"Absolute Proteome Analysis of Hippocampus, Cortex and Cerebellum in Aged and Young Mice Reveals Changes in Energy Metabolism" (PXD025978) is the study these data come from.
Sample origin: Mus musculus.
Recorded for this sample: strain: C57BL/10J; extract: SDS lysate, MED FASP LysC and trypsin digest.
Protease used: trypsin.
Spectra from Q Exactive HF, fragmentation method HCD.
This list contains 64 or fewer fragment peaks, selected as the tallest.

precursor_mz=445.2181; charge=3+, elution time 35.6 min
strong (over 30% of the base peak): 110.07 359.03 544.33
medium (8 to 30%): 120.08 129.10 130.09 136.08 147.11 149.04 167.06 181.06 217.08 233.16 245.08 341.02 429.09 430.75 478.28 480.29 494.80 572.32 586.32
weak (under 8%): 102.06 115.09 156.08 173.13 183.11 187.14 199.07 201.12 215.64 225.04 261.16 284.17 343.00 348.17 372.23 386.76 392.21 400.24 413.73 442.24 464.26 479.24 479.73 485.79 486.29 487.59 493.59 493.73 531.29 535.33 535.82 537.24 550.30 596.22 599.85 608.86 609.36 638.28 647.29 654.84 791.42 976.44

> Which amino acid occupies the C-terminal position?
Lysine, written K.

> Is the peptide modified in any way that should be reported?
No, nothing to report.

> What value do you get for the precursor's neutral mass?
In daltons, 1332.632, from (m/z − 1.00728) × 3.

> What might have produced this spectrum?
LFPCEEHPPHK
P(correct): 0.98

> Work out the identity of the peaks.
102.06 (immonium E), 110.07 (immonium H), 120.08 (immonium F), 129.10 (y1-H2O), 130.09 (y1-NH3), 147.11 (y1), 233.16 (a2), 261.16 (b2), 284.17 (y2), 478.28 (y4), 537.24 (y9^2), 596.22 (internal PCEEH), 976.44 (y8)